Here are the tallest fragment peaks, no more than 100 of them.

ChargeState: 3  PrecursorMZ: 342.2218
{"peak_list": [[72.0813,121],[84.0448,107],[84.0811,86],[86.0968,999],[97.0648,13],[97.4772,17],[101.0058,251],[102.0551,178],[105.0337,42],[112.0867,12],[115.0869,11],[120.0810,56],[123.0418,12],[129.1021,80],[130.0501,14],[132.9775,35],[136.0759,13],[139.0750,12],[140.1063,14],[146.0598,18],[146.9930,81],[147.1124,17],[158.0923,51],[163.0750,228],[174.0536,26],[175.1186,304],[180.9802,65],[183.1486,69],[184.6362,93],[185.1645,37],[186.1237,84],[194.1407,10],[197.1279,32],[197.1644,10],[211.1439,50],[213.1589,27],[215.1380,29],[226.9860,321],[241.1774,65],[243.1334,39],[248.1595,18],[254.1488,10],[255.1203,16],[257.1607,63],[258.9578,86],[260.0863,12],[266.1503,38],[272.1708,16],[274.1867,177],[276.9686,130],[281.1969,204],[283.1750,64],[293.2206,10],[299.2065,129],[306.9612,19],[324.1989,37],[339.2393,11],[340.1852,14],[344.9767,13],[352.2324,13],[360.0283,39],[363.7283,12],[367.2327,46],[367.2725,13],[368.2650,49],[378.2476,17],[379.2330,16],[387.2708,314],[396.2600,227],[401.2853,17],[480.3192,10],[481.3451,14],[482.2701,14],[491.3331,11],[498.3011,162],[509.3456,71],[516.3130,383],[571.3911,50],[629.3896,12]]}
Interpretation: GKLPIELVR
Assignment confidence: secure, 99%
Competing matches: none found
Elemental formula: C47H85N13O12 | Calculated mass: 1023.6441 Da | Mass error: -0.5 ppm | Explained intensity: 66% | Cleavages seen: 7 of 8 | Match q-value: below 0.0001 | Organism: Saccharomyces cerevisiae | Measured neutral mass: 1023.644 Da
Peak assignments:
- imm. V, 72.0813
- imm. E-H2O, 84.0448
- imm. K-NH3, 84.0811
- imm. L/I, 86.0968
- imm. E, 102.0551
- imm. R-NH3, 112.0867
- y_1-NH3, 158.0923
- y_1, 175.1186
- int. LP-CO, 183.1486
- int. LV-CO, 185.1645
- b_2, 186.1237
- y_3 2+, 194.1407
- int. LP, 211.1439
- int. LV, 213.1589
- int. IE-CO, 215.1380
- int. IE, 243.1334
- y_2-NH3, 257.1607
- y_2, 274.1867
- b_3-H2O, 281.1969
- b_3, 299.2065
- int. KLP, 339.2393
- int. PIE, 340.1852
- y_6 2+, 363.7283
- b_7-H2O 2+, 367.2327
- a_4, 368.2650
- b_4-H2O, 378.2476
- b_4-NH3, 379.2330
- y_3, 387.2708
- b_4, 396.2600
- a_5, 481.3451
- b_5-H2O, 491.3331
- y_4-H2O, 498.3011
- b_5, 509.3456
- y_4, 516.3130

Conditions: The sample analysed here came from Saccharomyces cerevisiae. Sample details: material: whole cell lysate, affinity pulldown eluate; medium: YPD; time: mid-exponential phase. For digestion, trypsin was used. The instrument used was Q Exactive.